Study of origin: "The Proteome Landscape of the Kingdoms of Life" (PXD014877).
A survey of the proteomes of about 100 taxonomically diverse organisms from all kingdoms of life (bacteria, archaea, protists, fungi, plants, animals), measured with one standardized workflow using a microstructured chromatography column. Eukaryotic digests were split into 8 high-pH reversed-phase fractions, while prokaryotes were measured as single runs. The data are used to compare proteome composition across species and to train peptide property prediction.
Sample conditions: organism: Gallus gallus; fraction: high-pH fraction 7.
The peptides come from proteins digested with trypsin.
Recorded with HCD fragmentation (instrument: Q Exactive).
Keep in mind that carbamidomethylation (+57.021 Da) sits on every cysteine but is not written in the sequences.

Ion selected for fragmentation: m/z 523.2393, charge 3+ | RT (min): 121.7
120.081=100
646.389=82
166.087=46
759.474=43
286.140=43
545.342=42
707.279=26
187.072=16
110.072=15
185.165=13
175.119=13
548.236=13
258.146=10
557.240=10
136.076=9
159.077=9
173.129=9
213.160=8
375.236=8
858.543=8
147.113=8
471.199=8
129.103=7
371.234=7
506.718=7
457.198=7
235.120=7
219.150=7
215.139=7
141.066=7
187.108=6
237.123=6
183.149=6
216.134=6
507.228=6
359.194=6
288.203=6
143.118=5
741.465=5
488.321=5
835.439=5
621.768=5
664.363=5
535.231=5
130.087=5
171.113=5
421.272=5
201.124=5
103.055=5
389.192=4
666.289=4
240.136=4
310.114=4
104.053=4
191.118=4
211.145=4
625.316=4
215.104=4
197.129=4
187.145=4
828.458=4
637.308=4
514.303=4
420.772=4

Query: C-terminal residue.
Phenylalanine (F)

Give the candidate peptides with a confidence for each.
YSFHGDPHATFAAF
Chance of being right: 99%
Competing matches: none found

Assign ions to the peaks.
110.072,H immonium
120.081,F immonium
136.076,Y immonium
166.087,y1
237.123,y2
310.114,int. HGD
471.199,b8^2
506.718,b9^2
535.231,b4
548.236,b10-H2O^2
557.240,b10^2
621.768,b11-H2O^2
666.289,b12^2
707.279,b6